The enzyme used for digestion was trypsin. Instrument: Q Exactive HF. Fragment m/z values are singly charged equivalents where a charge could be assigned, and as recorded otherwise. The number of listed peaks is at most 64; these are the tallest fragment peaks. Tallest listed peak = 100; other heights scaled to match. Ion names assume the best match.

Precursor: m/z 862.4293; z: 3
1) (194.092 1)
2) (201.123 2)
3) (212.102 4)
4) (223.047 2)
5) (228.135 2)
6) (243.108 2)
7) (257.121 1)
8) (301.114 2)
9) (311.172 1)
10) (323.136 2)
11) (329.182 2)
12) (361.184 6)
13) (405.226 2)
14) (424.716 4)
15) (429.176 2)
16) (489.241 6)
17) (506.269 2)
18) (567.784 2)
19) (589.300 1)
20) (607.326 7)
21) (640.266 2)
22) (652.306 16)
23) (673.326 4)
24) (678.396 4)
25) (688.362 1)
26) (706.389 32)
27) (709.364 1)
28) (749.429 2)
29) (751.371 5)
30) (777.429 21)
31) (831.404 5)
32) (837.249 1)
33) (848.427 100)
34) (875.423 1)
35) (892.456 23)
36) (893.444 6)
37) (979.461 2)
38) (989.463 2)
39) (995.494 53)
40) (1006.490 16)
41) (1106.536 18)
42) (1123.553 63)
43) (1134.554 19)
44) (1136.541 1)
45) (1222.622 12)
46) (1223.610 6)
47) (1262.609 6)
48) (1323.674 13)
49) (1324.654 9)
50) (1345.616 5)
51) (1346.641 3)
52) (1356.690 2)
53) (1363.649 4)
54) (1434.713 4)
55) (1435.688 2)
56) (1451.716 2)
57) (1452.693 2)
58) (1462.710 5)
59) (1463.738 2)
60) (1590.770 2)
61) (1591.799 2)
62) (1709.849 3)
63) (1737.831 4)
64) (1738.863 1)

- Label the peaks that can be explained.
  201.123 (int TV), 228.135 (int VQ), 243.108 (int NQ), 301.114 (int ADN), 311.172 (int QTV-H2O), 329.182 (int QTV), 361.184 (y3), 405.226 (b3), 424.716 (y7 2+), 429.176 (int ADNQ), 489.241 (y4), 506.269 (b4), 567.784 (b10 2+), 589.300 (b5-H2O), 607.326 (b5), 652.306 (y5), 673.326 (b12-H2O 2+), 678.396 (a6), 706.389 (b6), 749.429 (a7), 751.371 (y6), 777.429 (b7), 831.404 (y7-NH3), 848.427 (y7), 875.423 (b8-NH3), 892.456 (b8), 989.463 (b9-NH3), 995.494 (y8), 1006.490 (b9), 1106.536 (y9-NH3), 1123.553 (y9), 1134.554 (b10), 1222.622 (y10), 1262.609 (b11), 1323.674 (y11), 1346.641 (b12-NH3), 1363.649 (b12), 1434.713 (y12-NH3), 1451.716 (y12), 1462.710 (b13), 1590.770 (b14), 1737.831 (b15)

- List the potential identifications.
  RTFTTVADNQQTVQFPVYQGER, probability 99%